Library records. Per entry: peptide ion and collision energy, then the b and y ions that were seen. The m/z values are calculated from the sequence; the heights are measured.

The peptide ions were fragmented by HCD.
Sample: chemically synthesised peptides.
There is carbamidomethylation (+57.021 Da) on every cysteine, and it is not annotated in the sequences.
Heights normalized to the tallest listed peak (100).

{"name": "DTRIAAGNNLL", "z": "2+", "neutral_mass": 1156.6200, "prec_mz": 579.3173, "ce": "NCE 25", "ms2": [[132.102, 5, "y1"], [245.186, 9, "y2"], [373.183, 4, "b3"], [400.206, 5, "b8^2"], [457.228, 69, "b9^2"], [486.267, 6, "b4"], [513.770, 52, "b10^2"], [557.304, 18, "b5"], [601.330, 3, "y6"], [628.341, 20, "b6"], [672.367, 1, "y7"], [685.363, 6, "b7"], [799.406, 21, "b8"], [913.449, 100, "b9"], [1026.533, 9, "b10"]]}

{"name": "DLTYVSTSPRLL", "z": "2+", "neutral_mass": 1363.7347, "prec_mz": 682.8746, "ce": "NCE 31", "ms2": [[132.102, 4, "y1"], [229.118, 21, "b2"], [245.186, 3, "y2"], [330.166, 30, "b3"], [493.229, 7, "b4"], [498.340, 20, "y4"], [585.372, 16, "y5"], [592.298, 4, "b5"], [686.420, 22, "y6"], [773.452, 100, "y7"], [872.520, 58, "y8"], [1035.583, 26, "y9"], [1136.631, 12, "y10"]]}

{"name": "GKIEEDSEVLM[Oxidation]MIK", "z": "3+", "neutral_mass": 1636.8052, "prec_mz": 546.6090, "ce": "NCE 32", "ms2": [[147.113, 39, "y1"], [186.124, 22, "b2"], [260.197, 19, "y2"], [299.208, 10, "b3"], [326.182, 12, "y5^2"], [375.716, 4, "y6^2"], [391.237, 22, "y3"], [428.250, 14, "b4"], [538.273, 58, "y4"], [557.293, 10, "b5"], [651.357, 100, "y5"], [672.320, 24, "b6"], [750.425, 52, "y6"], [759.352, 16, "b7"], [879.468, 10, "y7"], [888.395, 50, "b8"], [987.463, 20, "b9"]]}

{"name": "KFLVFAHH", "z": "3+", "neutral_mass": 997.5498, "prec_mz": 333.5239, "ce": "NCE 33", "ms2": [[147.071, 2, "y2^2"], [156.077, 100, "y1"], [182.590, 2, "y3^2"], [256.124, 5, "y4^2"], [276.171, 9, "b2"], [293.136, 17, "y2"], [364.173, 27, "y3"], [389.255, 29, "b3"], [488.323, 12, "b4"], [511.241, 16, "y4"], [610.310, 4, "y5"]]}

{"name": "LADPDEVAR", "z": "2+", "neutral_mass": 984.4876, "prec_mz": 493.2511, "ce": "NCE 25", "ms2": [[175.119, 2, "y1"], [185.128, 43, "b2"], [246.156, 4, "y2"], [300.155, 41, "b3"], [343.677, 36, "y6^2"], [345.224, 4, "y3"], [401.190, 45, "y7^2"], [474.267, 7, "y4"], [589.294, 9, "y5"], [686.347, 100, "y6"], [801.374, 82, "y7"], [872.411, 25, "y8"]]}

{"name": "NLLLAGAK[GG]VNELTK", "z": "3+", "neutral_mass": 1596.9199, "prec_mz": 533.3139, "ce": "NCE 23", "ms2": [[147.113, 2, "y1"], [228.134, 22, "b2"], [248.160, 2, "y2"], [341.218, 13, "b3"], [361.245, 1, "y3"], [454.302, 3, "b4"], [473.272, 4, "y7^2"], [508.790, 2, "y8^2"], [525.340, 1, "b5"], [537.301, 13, "y9^2"], [572.820, 27, "y10^2"], [604.330, 6, "y5"], [629.362, 45, "y11^2"], [685.904, 100, "y12^2"], [703.398, 7, "y6"], [742.446, 5, "y13^2"], [945.536, 2, "y7"], [1073.595, 2, "y9"], [1144.632, 2, "y10"]]}

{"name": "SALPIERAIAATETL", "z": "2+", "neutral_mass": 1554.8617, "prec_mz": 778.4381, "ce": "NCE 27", "ms2": [[132.102, 15, "y1"], [159.076, 22, "b2"], [233.150, 100, "y2"], [272.160, 34, "b3"], [362.192, 14, "y3"], [369.213, 4, "b4"], [419.743, 2, "b8^2"], [463.240, 19, "y4"], [476.285, 3, "b9^2"], [482.297, 3, "b5"], [511.803, 10, "b10^2"], [534.277, 10, "y5"], [547.322, 12, "b11^2"], [597.846, 10, "b12^2"], [605.314, 13, "y6"], [611.340, 2, "b6"], [642.862, 28, "y12^2"], [662.367, 5, "b13^2"], [699.404, 6, "y13^2"], [712.891, 15, "b14^2"], [718.398, 2, "y7"], [767.441, 4, "b7"], [838.478, 8, "b8"], [945.536, 3, "y9"], [951.562, 52, "b9"], [1022.599, 39, "b10"], [1074.579, 5, "y10"], [1093.636, 54, "b11"], [1187.663, 3, "y11"], [1194.684, 24, "b12"], [1284.716, 45, "y12"], [1323.727, 41, "b13"], [1424.774, 2, "b14"]]}

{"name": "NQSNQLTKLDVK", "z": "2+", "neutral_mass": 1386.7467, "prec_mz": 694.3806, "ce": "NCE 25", "ms2": [[147.113, 27, "y1"], [243.109, 46, "b2"], [246.181, 100, "y2"], [330.141, 7, "b3"], [361.208, 19, "y3"], [444.184, 3, "b4"], [474.292, 13, "y4"], [529.814, 1, "y9^2"], [571.794, 13, "b10^2"], [572.242, 8, "b5"], [573.330, 17, "y10^2"], [602.387, 10, "y5"], [621.328, 5, "b11^2"], [637.359, 11, "y11^2"], [703.435, 18, "y6"], [786.374, 3, "b7"], [816.519, 17, "y7"], [914.469, 4, "b8"], [944.578, 9, "y8"], [1027.553, 8, "b9"], [1058.620, 16, "y9"], [1142.580, 73, "b10"], [1145.652, 54, "y10"], [1241.648, 16, "b11"]]}

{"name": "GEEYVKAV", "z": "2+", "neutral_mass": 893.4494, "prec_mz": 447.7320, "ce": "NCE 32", "ms2": [[118.086, 20, "y1"], [187.071, 100, "b2"], [189.123, 13, "y2"], [290.179, 4, "y5^2"], [316.114, 20, "b3"], [317.218, 96, "y3"], [416.287, 34, "y4"], [479.177, 3, "b4"], [578.246, 2, "b5"], [579.350, 18, "y5"], [708.393, 15, "y6"], [777.378, 5, "b7"]]}

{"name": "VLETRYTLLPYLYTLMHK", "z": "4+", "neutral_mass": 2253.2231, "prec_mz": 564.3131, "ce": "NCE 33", "ms2": [[147.113, 8, "y1"], [213.160, 34, "b2"], [284.172, 45, "y2"], [315.176, 5, "y5^2"], [342.202, 4, "b3"], [389.207, 4, "y9^3"], [396.707, 12, "y6^2"], [415.212, 28, "y3"], [432.235, 6, "b7^2"], [453.249, 7, "y7^2"], [488.777, 11, "b8^2"], [528.296, 29, "y4"], [534.781, 4, "y8^2"], [545.319, 7, "b9^2"], [583.307, 72, "y9^2"], [593.845, 8, "b10^2"], [599.351, 2, "b5"], [629.344, 60, "y5"], [639.849, 6, "y10^2"], [681.364, 4, "y16^3"], [762.414, 2, "b6"], [792.407, 100, "y6"], [863.462, 8, "b7"], [905.491, 61, "y7"], [906.497, 27, "y14^2"], [976.546, 30, "b8"], [1068.555, 30, "y8"], [1089.630, 39, "b9"], [1165.607, 53, "y9"], [1349.746, 5, "b11"]]}

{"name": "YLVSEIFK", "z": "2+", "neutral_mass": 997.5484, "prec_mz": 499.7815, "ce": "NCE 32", "ms2": [[147.113, 4, "y1"], [277.155, 27, "b2"], [294.181, 24, "y2"], [407.265, 10, "y3"], [536.308, 5, "y4"], [623.340, 33, "y5"], [705.382, 1, "b6"], [722.408, 100, "y6"], [835.492, 24, "y7"]]}